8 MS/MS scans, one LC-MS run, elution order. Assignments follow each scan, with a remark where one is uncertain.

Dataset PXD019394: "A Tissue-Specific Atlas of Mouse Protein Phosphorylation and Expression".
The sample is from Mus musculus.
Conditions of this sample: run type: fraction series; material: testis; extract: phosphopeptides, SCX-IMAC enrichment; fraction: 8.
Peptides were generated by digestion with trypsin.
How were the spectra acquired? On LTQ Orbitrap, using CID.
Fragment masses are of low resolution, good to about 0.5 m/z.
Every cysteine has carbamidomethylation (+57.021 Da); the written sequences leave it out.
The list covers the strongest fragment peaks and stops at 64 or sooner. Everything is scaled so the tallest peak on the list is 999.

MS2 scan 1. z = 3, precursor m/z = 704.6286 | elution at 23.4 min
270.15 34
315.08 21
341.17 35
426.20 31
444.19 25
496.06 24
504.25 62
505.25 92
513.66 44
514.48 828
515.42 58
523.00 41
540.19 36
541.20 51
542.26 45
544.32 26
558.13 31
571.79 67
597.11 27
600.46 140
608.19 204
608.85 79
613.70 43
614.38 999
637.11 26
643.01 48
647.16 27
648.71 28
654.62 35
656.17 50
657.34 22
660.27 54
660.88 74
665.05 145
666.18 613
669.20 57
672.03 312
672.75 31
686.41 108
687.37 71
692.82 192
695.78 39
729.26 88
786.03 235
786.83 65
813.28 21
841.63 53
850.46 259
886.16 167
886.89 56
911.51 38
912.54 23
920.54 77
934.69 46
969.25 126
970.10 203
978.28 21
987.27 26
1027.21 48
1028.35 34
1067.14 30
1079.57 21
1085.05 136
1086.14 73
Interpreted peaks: 614.38 [y18-H3PO4^3], 514.48 [y10^2], 672.03 [precursor-H3PO4^3], 850.46 [y16^2], 786.03 [y15^2], 665.05 [y13^2], 600.46 [y12^2], 969.25 [y18^2], 686.41 [b7-H3PO4], 505.25 [y10-H2O^2], 729.26 [y14^2], 920.54 [y18-H3PO4^2], 656.17 [b6], 341.17 [y3], 558.13 [b6-H3PO4], 987.27 [b10-H3PO4], 444.19 [b5-H3PO4], 315.08 [b4-H3PO4]
ID: SSS(+79.97)AENQEGDPGTDKSTPPK, likely, 80%; or SS(+79.97)SAENQEGDPGTDKSTPPK, long shot, 10%; or S(+79.97)SSAENQEGDPGTDKSTPPK, long shot, 5%
The peaks do not settle the modification site.
Species: Mus musculus
Observed mass: 2110.864 Da

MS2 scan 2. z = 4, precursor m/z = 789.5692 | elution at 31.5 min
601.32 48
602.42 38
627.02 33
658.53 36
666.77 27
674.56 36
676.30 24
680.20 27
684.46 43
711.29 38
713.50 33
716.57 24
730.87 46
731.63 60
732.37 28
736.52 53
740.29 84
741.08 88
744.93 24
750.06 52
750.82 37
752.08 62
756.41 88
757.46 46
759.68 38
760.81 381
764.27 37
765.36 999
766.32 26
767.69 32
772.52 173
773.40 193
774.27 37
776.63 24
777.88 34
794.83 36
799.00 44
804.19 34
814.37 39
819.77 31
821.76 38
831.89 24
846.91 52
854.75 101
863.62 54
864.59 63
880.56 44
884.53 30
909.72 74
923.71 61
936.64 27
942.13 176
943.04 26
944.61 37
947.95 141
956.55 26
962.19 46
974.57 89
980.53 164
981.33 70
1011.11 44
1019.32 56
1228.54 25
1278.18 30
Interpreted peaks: 765.36 [precursor-H3PO4^4], 942.13 [y23^3], 980.53 [y24^3], 947.95 [y24-H3PO4^3], 854.75 [y14-H2O^2 or y14-NH3^2], 974.57 [y24-H2O^3], 601.32 [y5], 666.77 [b12-H3PO4^2], 676.30 [b6]
ID: TDDSQEKTDDS(+79.97)QETQDS(+79.97)QKVELSEPR, long shot, 30%; or TDDSQEKTDDS(+79.97)QET(+79.97)QDSQKVELSEPR, long shot, 15%; or TDDSQEKT(+79.97)DDSQETQDS(+79.97)QKVELSEPR, long shot, 10%; or TDDSQEKTDDS(+79.97)QETQDSQKVELS(+79.97)EPR, long shot, 10%; or something else, long shot, 35%
The peaks do not settle the modification site.
Observed mass: 3154.248 Da

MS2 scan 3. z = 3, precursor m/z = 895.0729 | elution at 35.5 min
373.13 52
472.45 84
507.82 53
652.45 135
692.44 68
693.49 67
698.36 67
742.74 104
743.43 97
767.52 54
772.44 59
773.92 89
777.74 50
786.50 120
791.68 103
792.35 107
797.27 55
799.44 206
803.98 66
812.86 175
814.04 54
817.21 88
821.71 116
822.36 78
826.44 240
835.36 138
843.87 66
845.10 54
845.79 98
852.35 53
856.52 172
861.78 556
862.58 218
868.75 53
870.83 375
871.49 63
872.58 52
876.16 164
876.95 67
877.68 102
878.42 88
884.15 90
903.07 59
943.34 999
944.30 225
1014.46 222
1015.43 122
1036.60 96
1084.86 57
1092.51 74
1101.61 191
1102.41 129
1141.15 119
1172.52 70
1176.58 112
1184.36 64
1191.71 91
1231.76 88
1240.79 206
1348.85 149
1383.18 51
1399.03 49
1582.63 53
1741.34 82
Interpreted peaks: 943.34 [y9], 870.83 [b16^2], 826.44 [b15-H2O^2], 944.30 [y9+i], 1014.46 [y10], 1240.79 [b23^2], 799.44 [b8-H3PO4], 1101.61 [y11], 835.36 [b15^2], 1102.41 [y11+i], 1015.43 [y10+i], 786.50 [b15-H3PO4^2], 1141.15 [b21^2], 821.71 [b16-H3PO4^2], 1176.58 [b22^2], 742.74 [b14-H3PO4^2], 791.68 [b14^2], 845.79 [y16^2], 1191.71 [b23-H3PO4^2], 1231.76 [b23-H2O^2], 472.45 [y9^2], 1172.52 [y12], 698.36 [b6], 1582.63 [b14], 507.82 [y10^2]
ID: RIS(+79.97)SSSAQPCVEEASAPQDSLAQGK, long shot, 30%; or RISS(+79.97)SSAQPCVEEASAPQDSLAQGK, long shot, 25%; or RISSS(+79.97)SAQPCVEEASAPQDSLAQGK, long shot, 20%; or RISSSS(+79.97)AQPCVEEASAPQDSLAQGK, long shot, 20%
The peaks do not settle the modification site.
Species: Mus musculus
Observed mass: 2682.197 Da

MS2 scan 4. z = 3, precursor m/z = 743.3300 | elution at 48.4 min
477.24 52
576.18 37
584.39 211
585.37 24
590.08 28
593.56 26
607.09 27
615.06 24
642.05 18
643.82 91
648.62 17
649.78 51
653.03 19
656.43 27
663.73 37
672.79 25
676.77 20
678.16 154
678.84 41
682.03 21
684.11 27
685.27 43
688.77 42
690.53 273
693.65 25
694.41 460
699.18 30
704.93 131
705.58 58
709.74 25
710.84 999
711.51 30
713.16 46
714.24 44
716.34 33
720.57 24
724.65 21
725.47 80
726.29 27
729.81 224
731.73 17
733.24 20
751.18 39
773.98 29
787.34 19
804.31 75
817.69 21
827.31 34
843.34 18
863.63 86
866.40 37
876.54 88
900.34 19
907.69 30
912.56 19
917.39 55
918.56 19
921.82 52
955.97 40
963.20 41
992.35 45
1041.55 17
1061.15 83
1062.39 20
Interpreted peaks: 710.84 [precursor-H3PO4^3], 694.41 [b18^3], 690.53 [y12^2], 584.39 [y10^2], 643.82 [y17-H2O^3], 876.54 [b15^2], 1061.15 [b9], 804.31 [y7], 917.39 [y8], 477.24 [y4], 992.35 [b18-H3PO4^2], 963.20 [b9-H3PO4], 751.18 [b7-H3PO4], 866.40 [y15^2], 663.73 [b12-H3PO4^2], 827.31 [b15-H3PO4^2], 607.09 [b11-H3PO4^2], 918.56 [y8+i]
ID: S(+79.97)NSQGKS(+79.97)PDLHLLVDVACK, toss-up, 60%; or SNS(+79.97)QGKS(+79.97)PDLHLLVDVACK, long shot, 35%
The peaks do not settle the modification site.
Species: Mus musculus
Observed mass: 2226.968 Da

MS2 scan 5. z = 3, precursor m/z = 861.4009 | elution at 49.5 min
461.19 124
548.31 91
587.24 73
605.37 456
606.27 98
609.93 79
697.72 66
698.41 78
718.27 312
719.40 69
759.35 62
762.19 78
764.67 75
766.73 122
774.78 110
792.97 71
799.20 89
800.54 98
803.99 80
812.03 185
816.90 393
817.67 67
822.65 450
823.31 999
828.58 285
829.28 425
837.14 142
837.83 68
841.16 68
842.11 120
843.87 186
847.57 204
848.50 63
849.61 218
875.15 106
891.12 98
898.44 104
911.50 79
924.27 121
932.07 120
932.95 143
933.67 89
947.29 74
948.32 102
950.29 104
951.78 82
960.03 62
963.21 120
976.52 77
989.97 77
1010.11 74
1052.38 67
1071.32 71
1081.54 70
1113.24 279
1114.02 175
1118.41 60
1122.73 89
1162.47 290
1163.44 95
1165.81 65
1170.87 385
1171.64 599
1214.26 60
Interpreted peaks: 605.37 [y6], 816.90 [y15^2], 1170.87 [y21^2], 718.27 [y7], 847.57 [y8], 932.95 [b16^2], 461.19 [y4], 950.29 [b8], 948.32 [y9], 606.27 [y6+i], 548.31 [y5], 1122.73 [y20^2], 587.24 [y6-H2O], 719.40 [y7+i], 848.50 [y8+i]
ID: LKPFFEGMSQSS(+79.97)SQTEIGSLNSK, long shot, 35%; or LKPFFEGMSQS(+79.97)SSQTEIGSLNSK, long shot, 25%; or LKPFFEGMS(+79.97)QSSSQTEIGSLNSK, long shot, 20%; or LKPFFEGMSQSSS(+79.97)QTEIGSLNSK, long shot, 20%
The peaks do not settle the modification site.
Species: Mus musculus
Observed mass: 2581.181 Da

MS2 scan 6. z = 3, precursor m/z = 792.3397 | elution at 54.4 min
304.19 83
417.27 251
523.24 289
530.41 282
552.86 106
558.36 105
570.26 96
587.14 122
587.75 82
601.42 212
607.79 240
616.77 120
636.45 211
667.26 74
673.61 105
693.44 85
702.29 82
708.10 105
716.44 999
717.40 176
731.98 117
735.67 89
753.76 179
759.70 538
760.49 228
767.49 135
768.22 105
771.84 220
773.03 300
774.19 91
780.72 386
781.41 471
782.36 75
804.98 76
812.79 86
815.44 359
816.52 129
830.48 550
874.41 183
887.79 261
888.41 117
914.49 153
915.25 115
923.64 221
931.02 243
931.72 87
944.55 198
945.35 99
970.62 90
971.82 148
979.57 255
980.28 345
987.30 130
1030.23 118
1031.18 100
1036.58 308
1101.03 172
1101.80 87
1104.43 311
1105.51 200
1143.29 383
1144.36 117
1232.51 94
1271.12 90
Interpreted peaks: 716.44 [y6], 830.48 [b13^2], 759.70 [precursor-H3PO4^3], 780.72 [b12^2], 815.44 [y7], 980.28 [b16^2], 1104.43 [y9], 1036.58 [b17^2], 523.24 [b9-H3PO4^2], 530.41 [y4], 887.79 [b14^2], 417.27 [y3], 931.02 [b16-H3PO4^2], 923.64 [b15^2], 771.84 [b12-H2O^2], 601.42 [y5], 636.45 [b10^2], 1105.51 [y9+i], 944.55 [y8], 874.41 [b15-H3PO4^2], 717.40 [y6+i], 1101.03 [b18^2], 914.49 [b15-H2O^2], 816.52 [y7+i], 587.14 [b5 or b10-H3PO4^2], 616.77 [y10^2], 1030.23 [y16^2 or b8], 731.98 [b12-H3PO4^2], 552.86 [y9^2], 673.61 [y11^2], 945.35 [y8+i], 570.26 [b5-NH3], 1232.51 [y10], 304.19 [y2], 667.26 [b11-H3PO4^2]
ID: SNDRNS(+79.97)M(+15.99)EIQCEVDALLER, very likely, 85%; or S(+79.97)NDRNSM(+15.99)EIQCEVDALLER, long shot, 10%
The peaks do not settle the modification site.
Species: Mus musculus
Observed mass: 2373.997 Da

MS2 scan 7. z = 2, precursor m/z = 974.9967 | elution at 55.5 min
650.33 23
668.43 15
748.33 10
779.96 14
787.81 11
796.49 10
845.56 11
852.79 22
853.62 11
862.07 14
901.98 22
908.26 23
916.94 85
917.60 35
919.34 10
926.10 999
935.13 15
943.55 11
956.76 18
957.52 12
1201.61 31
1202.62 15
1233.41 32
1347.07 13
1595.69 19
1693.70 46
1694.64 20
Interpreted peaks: 926.10 [precursor-H3PO4^2], 916.94 [y16-H2O^2 or y16-NH3^2], 1693.70 [y15], 1201.61 [y11], 650.33 [b6-H3PO4], 908.26 [b9-H3PO4], 901.98 [b16^2], 852.79 [b16-H3PO4^2], 1694.64 [y15+i], 1595.69 [y15-H3PO4], 1202.62 [y11+i], 919.34 [b8]
ID: VRPLS(+79.97)DGNSPWSSLLIK, very likely, 85%; or something else, long shot, 15%
Species: Mus musculus
Observed mass: 1947.979 Da

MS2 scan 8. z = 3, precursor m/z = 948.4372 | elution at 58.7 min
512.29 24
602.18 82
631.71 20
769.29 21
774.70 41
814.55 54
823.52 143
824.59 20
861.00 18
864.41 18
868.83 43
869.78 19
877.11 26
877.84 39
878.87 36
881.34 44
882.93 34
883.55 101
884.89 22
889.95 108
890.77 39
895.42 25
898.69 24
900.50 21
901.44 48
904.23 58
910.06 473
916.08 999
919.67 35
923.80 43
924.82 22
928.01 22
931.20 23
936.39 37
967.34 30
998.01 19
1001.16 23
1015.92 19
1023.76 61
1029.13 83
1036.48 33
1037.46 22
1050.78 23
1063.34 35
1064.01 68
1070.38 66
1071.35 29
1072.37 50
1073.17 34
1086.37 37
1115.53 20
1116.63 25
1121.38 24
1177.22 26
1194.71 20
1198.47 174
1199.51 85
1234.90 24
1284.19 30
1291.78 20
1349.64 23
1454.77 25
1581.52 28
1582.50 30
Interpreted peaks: 916.08 [precursor-H3PO4^3], 1198.47 [b10], 823.52 [y14^2], 889.95 [b16-H3PO4^2], 1199.51 [b10+i], 1029.13 [b18-H2O^2], 602.18 [y5 or b5], 1070.38 [b9], 1036.48 [y9-H3PO4], 1582.50 [b14+i], 967.34 [y8], 1071.35 [b9+i], 1581.52 [b14], 1037.46 [y9-H3PO4+i], 769.29 [y6]
ID: (-17.03)-QTELFAHFIQPSAQKS(+79.97)PTS(+79.97)PLNMK, likely, 80%; or (-17.03)-QTELFAHFIQPS(+79.97)AQKSPTS(+79.97)PLNMK, long shot, 10%
The peaks do not settle the modification site.
Species: Mus musculus
Observed mass: 2842.290 Da